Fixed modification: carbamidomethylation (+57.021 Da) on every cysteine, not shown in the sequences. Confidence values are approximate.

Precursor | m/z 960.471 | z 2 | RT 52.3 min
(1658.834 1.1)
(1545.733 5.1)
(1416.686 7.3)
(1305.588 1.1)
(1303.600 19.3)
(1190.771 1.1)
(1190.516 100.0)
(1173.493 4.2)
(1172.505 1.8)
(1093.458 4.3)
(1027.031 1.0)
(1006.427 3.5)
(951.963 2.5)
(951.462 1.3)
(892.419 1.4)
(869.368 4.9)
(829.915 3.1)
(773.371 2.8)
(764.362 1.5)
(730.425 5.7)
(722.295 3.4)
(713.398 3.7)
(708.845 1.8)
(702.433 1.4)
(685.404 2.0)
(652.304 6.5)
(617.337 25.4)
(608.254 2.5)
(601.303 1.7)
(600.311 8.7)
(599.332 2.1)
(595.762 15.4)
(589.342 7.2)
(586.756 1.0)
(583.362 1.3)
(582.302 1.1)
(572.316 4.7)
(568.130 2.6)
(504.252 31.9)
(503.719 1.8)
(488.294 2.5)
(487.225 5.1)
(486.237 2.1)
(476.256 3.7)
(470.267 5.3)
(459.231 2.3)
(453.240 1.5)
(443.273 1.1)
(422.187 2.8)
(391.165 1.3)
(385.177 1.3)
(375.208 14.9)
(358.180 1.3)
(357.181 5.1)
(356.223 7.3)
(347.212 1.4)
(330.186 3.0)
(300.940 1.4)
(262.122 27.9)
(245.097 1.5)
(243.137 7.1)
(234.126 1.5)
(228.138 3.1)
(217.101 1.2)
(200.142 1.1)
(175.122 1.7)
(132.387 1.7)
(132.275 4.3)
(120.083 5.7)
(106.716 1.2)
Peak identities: 175.122 = y1 +R, 422.187 = y3 +CS, 608.254 = y5 +GE, 722.295 = y6 +N, 869.368 = y7 +F, 1006.427 = y8 +H, 503.719 = y8++, 1093.458 = y9 +S, 1190.516 = y10 +P, 595.762 = y10++, 1303.600 = y11 +I, 652.304 = y11++, 1416.686 = y12 +I, 708.845 = y12++, 1545.733 = y13 +E, 773.371 = y13++, 829.915 = y14++ +I, 262.122 = b2 +FN, 375.208 = b3 +I, 504.252 = b4 +E, 617.337 = b5 +I, 730.425 = b6 +I, 1172.505 = y10-H2O, 1173.493 = y10-NH3, 586.756 = y10-H2O++, 764.362 = y13-H2O++, 245.097 = b2-NH3, 358.180 = b3-NH3, 486.237 = b4-H2O, 487.225 = b4-NH3, 599.332 = b5-H2O, 600.311 = b5-NH3, 713.398 = b6-NH3, 234.126 = a2, 347.212 = a3, 476.256 = a4, 589.342 = a5, 951.462 = parent-H2O++, 951.963 = parent-NH3++, 200.142 = int NI-CO, 228.138 = int NI, 243.137 = int IE, 356.223 = int IEI, 357.181 = int NIE, 470.267 = int NIEI, 120.083 = imm(F)
Top hit: FNIEIIPSHFNGECSR
Conf.: secure
Close rivals: none in contention
Mods: only the fixed ones; Monoisotopic mass: 1918.8996 Da; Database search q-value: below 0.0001; Residues whose order the peaks leave open: F1-N2, G12-E13, C14-S15

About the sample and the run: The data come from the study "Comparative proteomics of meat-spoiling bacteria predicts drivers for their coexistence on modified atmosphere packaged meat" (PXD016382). Conditions of this sample: material: bacterial cells; medium: meat simulation medium; time: exponential growth phase. Protein cleavage by trypsin. Instrument and fragmentation method: Q Exactive HF-X, HCD.